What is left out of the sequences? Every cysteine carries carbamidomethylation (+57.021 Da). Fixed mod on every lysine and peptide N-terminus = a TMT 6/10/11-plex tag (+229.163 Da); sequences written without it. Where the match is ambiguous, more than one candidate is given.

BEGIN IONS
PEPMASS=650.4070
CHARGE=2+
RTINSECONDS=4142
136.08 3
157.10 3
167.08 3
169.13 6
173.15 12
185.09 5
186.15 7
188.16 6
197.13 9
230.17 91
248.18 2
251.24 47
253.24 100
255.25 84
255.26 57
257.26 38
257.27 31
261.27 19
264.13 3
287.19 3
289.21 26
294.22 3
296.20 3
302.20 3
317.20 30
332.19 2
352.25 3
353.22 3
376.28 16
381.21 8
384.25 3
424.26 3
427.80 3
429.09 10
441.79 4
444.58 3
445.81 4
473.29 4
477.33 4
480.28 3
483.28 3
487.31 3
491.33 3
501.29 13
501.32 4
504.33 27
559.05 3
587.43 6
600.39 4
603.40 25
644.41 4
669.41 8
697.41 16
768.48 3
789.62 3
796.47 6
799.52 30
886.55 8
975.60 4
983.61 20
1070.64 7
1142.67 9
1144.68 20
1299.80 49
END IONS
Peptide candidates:
1. SPSPVVQK: 99%
Residues the ladder does not order: P4-V5
Peak identities: y1 at 376.28 | y2 at 504.33 | y3 at 603.40 | y5 at 799.52 | y6 at 886.55 | y7 at 983.61 | b1 at 317.20 | b3 at 501.29 | b5 at 697.41 | b6 at 796.47 | y2-NH3 at 487.31 | b3-H2O at 483.28 | a1 at 289.21 | a3 at 473.29 | a5 at 669.41 | a6 at 768.48 | precursor at 1299.80 | internal PVV at 296.20 | internal PSPV at 381.21 | internal PVVQ at 424.26 | internal PSPVV at 480.28 | intact tag at 230.17

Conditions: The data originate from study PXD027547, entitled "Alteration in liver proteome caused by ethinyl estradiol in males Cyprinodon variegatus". The sample under study is from Cyprinodon variegatus. Sample details: run type: fraction series; material: liver; sex: male; TMT mix: 5 ethinyl estradiol 100 ng/L pools and 5 solvent control (DMSO) pools; time: 7 days exposure. Enzyme: trypsin. MS instrument: LTQ Orbitrap Elite.